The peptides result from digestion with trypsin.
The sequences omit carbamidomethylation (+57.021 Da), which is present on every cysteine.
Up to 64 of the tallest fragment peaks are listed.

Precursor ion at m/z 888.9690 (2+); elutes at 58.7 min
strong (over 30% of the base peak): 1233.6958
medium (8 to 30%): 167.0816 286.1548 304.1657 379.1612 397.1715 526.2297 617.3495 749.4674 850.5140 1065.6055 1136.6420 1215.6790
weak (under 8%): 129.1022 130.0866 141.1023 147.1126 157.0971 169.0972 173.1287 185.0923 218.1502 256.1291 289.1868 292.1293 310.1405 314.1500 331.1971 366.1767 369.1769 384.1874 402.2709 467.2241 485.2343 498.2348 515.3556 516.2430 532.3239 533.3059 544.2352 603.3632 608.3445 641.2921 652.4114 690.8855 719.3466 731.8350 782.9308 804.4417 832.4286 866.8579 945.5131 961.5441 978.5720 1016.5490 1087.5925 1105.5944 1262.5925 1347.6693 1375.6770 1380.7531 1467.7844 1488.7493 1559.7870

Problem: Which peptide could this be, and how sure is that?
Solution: [-17.0265]-QTPSFPASQTPHILAAK
Reliability: firm

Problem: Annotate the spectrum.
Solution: 147.1126 (y1) | 218.1502 (y2) | 289.1868 (y3) | 402.2709 (y4) | 515.3556 (y5) | 652.4114 (y6) | 749.4674 (y7) | 850.5140 (y8) | 978.5720 (y9) | 1065.6055 (y10) | 533.3059 (y10 2+) | 1136.6420 (y11) | 1233.6958 (y12) | 617.3495 (y12 2+) | 1380.7531 (y13) | 690.8855 (y13 2+) | 1467.7844 (y14) | 782.9308 (y15 2+) | 310.1405 (b3) | 397.1715 (b4) | 544.2352 (b5) | 641.2921 (b6) | 1488.7493 (b14) | 1559.7870 (b15) | 129.1022 (y1-H2O) | 130.0866 (y1-NH3) | 961.5441 (y9-NH3) | 1215.6790 (y12-H2O) | 608.3445 (y12-H2O 2+) | 292.1293 (b3-H2O) | 379.1612 (b4-H2O) | 526.2297 (b5-H2O) | 185.0923 (a2) | 369.1769 (a4) | 516.2430 (a5) | 141.1023 (int PA-CO) | 169.0972 (int PA) | 256.1291 (int PAS) | 384.1874 (int PASQ) | 485.2343 (int PASQT) | 532.3239 (int PHILA) | 603.3632 (int PHILAA)

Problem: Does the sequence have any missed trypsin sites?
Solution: There are none.

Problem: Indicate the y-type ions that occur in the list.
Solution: y1, y2, y3, y4, y5, y6, y7, y8, y9, y10, y11, y12, y13, y14 and y15.

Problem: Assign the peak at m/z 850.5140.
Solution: The peak at m/z 850.5140 is y8: the last 8 residues (TPHILAAK), charge 1+.

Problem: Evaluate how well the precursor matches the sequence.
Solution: Theoretical m/z = 888.9676, thus error = +1.6 ppm.